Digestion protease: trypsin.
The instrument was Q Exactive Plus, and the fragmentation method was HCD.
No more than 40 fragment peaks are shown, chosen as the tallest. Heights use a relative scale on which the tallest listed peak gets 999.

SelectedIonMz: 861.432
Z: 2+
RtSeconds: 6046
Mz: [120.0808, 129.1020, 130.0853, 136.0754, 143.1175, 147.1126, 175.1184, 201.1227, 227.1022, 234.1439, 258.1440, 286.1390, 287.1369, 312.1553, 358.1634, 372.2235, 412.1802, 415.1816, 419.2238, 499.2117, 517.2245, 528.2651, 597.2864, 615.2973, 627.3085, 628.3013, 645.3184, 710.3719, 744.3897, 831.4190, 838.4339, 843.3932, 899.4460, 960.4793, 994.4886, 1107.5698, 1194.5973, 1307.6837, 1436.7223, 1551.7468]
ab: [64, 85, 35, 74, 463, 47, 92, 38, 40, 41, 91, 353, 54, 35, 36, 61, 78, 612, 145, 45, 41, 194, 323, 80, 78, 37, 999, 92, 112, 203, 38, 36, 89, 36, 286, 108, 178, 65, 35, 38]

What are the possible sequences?
- (cam)-IDELSLYSVPEGQSK, probable, 90%

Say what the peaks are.
645.3184 is y6 | 415.1816 is b3 | 143.1175 is a1 | 286.1390 is b2 | 597.2864 is b5-H2O | 994.4886 is y9 | 831.4190 is y8 | 528.2651 is b4 | 1194.5973 is y11 | 419.2238 is y4 | 744.3897 is y7 | 1107.5698 is y10 | 710.3719 is b6-H2O | 258.1440 is a2 | 129.1020 is y1-H2O | 615.2973 is b5 | 412.1802 is int PEGQ | 627.3085 is y6-H2O | 136.0754 is Y immonium | 1307.6837 is y12 | 147.1126 is y1 | 499.2117 is int PEGQS | 234.1439 is y2 | 227.1022 is int PE | 201.1227 is int LS | 1551.7468 is y14 | 130.0853 is y1-NH3 | 1436.7223 is y13

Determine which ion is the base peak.
Ion: y6. m/z: 645.3184. Corresponds to the last 6 residues (PEGQSK), charge 1+.